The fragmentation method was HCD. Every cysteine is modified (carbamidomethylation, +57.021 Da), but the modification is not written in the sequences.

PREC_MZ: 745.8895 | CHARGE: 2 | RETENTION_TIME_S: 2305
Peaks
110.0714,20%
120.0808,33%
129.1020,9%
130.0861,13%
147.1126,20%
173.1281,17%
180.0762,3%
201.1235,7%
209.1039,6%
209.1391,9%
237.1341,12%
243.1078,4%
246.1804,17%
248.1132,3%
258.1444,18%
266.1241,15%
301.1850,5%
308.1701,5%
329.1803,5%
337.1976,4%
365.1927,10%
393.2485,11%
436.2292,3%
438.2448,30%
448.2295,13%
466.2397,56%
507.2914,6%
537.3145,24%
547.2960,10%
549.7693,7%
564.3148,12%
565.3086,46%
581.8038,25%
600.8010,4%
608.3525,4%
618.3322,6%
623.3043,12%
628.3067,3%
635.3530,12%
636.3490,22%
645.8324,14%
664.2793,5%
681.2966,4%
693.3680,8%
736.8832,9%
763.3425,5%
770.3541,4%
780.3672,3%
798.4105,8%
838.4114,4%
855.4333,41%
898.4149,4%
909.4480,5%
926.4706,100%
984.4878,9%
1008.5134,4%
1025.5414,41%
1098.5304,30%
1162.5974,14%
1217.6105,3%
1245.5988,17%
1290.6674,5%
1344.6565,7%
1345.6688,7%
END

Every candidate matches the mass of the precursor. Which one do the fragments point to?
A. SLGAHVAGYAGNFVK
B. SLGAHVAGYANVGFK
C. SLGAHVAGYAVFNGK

It's A: SLGAHVAGYAGNFVK.

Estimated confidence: 99%
Peaks accounted for:
m/z 147.1126: y1+
m/z 246.1804: y2+
m/z 393.2485: y3+
m/z 507.2914: y4+
m/z 564.3148: y5+
m/z 635.3530: y6+
m/z 798.4105: y7+
m/z 855.4333: y8+
m/z 926.4706: y9+
m/z 1025.5414: y10+
m/z 1162.5974: y11+
m/z 581.8038: y11++
m/z 1290.6674: y13+
m/z 645.8324: y13++
m/z 201.1235: b2+
m/z 258.1444: b3+
m/z 329.1803: b4+
m/z 466.2397: b5+
m/z 565.3086: b6+
m/z 636.3490: b7+
m/z 693.3680: b8+
m/z 984.4878: b11+
m/z 1098.5304: b12+
m/z 549.7693: b12++
m/z 1245.5988: b13+
m/z 623.3043: b13++
m/z 1344.6565: b14+
m/z 129.1020: y1-H2O+
m/z 130.0861: y1-NH3+
m/z 1008.5134: y10-NH3+
m/z 448.2295: b5-H2O+
m/z 547.2960: b6-H2O+
m/z 618.3322: b7-H2O+
m/z 838.4114: b9-H2O+
m/z 909.4480: b10-H2O+
m/z 173.1281: a2+
m/z 301.1850: a4+
m/z 438.2448: a5+
m/z 537.3145: a6+
m/z 608.3525: a7+
m/z 1217.6105: a13+
m/z 736.8832: prec-H2O++
m/z 209.1039: int. AH
m/z 209.1391: int. HV-CO
m/z 237.1341: int. HV
m/z 243.1078: int. AGN
m/z 266.1241: int. GAH
m/z 308.1701: int. AHV
m/z 365.1927: int. GAHV
m/z 110.0714: Imm-H
m/z 120.0808: Imm-F
m/z 1345.6688: b14+ M+1